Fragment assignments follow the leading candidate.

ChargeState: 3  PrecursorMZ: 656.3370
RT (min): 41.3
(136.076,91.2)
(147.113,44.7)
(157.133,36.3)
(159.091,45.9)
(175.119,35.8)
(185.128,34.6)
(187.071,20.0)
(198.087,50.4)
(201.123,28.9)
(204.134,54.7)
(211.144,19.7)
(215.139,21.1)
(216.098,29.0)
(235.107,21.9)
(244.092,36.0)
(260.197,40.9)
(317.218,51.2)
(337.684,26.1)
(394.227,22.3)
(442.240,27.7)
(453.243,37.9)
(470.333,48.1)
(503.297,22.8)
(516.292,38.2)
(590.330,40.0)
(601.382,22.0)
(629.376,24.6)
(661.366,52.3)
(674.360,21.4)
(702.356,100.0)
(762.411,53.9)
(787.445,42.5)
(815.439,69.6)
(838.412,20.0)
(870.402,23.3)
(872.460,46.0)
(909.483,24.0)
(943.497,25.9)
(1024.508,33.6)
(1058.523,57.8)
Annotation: 147.113 [y1 +K], 204.134 [y2 +G], 317.218 [y3 +L], 503.297 [y4 +W], 590.330 [y5 +S], 661.366 [y6 +A], 762.411 [y7 +T], 909.483 [y8 +F], 1024.508 [y9 +D], 187.071 [b2 +AD], 442.240 [b4 +VR], 702.356 [b6 +PY], 815.439 [b7 +I], 943.497 [b8 +Q], 1058.523 [b9 +D], 674.360 [a6], 787.445 [a7], 216.098 [internal QD-CO], 244.092 [internal QD], 516.292 [internal VRPY], 136.076 [Imm-Y], 159.091 [Imm-W]
Peptide matches:
- ADVRPYIQDFTASWLGK (prob. 0.99)
Modifications: none | Formula: C91H135N23O26 | Calculated monoisotopic mass: 1965.9949 Da | Mass error: -2.9 ppm | Backbone bonds with an ion: 13 of 16 | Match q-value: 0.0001 | Taxon: Acetivibrio thermocellus | Measured neutral mass: 1965.989 Da | Residues the ladder does not order: A1-D2, V3-R4, P5-Y6

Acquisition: Sample details: organism: SEM1b microbial consortium (Ruminiclostridium thermocellum, Coprothermobacter proteolyticus, Methanothermobacter thermautotrophicus and others); material: cells from culture; medium: spruce cellulose medium; time: 18 h. Digestion of the proteins employed trypsin. Tandem mass spectra were obtained on Q Exactive by means of HCD fragmentation.